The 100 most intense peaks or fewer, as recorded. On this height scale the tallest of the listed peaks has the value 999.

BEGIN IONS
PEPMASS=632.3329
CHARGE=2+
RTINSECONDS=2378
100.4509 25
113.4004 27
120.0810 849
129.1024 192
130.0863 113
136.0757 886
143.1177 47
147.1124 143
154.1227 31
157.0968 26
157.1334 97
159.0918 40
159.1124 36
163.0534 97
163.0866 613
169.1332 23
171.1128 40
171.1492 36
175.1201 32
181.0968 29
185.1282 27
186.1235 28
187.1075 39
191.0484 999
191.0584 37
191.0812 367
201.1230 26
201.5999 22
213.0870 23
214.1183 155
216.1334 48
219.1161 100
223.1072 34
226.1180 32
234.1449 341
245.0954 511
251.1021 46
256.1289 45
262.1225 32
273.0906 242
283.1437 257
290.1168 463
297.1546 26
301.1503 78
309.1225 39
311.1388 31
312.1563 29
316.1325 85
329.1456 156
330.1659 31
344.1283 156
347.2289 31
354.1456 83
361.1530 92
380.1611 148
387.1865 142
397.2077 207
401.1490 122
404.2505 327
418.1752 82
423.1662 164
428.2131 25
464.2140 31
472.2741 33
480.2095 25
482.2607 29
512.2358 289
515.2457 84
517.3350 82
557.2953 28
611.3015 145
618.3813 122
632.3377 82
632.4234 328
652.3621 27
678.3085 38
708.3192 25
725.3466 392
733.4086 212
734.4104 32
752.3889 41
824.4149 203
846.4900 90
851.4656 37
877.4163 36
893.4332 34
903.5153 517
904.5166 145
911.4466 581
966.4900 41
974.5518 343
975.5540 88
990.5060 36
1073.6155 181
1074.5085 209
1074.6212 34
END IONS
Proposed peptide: [Carbamyl]-M[Oxidation]VAGLDTIGLSK [probable]
PTMs: carbamylation on the N-terminus and oxidation on M1; Molecular formula: C53H94N14O19S; Mass error: -2.2 ppm; Protein match: Leucine-rich PPR motif-containing protein, mitochondrial (Lrpprc, Q6PB66); Protein positions: 1163-1174; Measured neutral mass: 1262.651 Da; Residues the ladder does not order: none
Peaks accounted for:
* 129.1024 = y1-H2O+
* 130.0863 = y1-NH3+
* 147.1124 = y1+
* 163.0534 = a1+
* 191.0484 = b1+
* 216.1334 = y2-H2O+
* 226.1180 = b2-CH4SO+
* 234.1449 = y2+
* 262.1225 = a2+
* 290.1168 = b2+
* 297.1546 = b3-CH4SO+
* 312.1563 = internal LDT-H2O
* 330.1659 = internal LDT
* 347.2289 = y3+
* 361.1530 = b3+
* 387.1865 = internal GLDT
* 404.2505 = y4+
* 418.1752 = b4+
* 517.3350 = y5+
* 618.3813 = y6+
* 632.3377 = precursor++
* 733.4086 = y7+
* 734.4104 = y7+ isotope
* 846.4900 = y8+
* 903.5153 = y9+
* 904.5166 = y9+ isotope
* 974.5518 = y10+
* 975.5540 = y10+ isotope
* 1073.6155 = y11+
* 1074.6212 = y11+ isotope

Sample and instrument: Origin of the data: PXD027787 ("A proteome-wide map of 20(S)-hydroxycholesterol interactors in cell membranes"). The sample was taken from Mus musculus. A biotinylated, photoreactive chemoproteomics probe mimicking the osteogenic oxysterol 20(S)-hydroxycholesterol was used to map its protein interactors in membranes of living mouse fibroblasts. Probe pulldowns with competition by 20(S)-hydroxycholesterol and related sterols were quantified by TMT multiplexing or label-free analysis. Biotinylated probe pulldowns from NIH3T3 cell lysates; on-bead reduction, alkylation and trypsin digestion; C18 stage-tip desalting; TMT6/TMT10 labelling or label-free; Orbitrap Eclipse with real-time search and Q Exactive HF. Conditions of this sample: strain: NIH3T3; material: cell lysate; extract: biotinylated 20(S)-hydroxycholesterol probe pulldown. Proteins were cut into peptides with trypsin. Spectra were acquired by HCD fragmentation.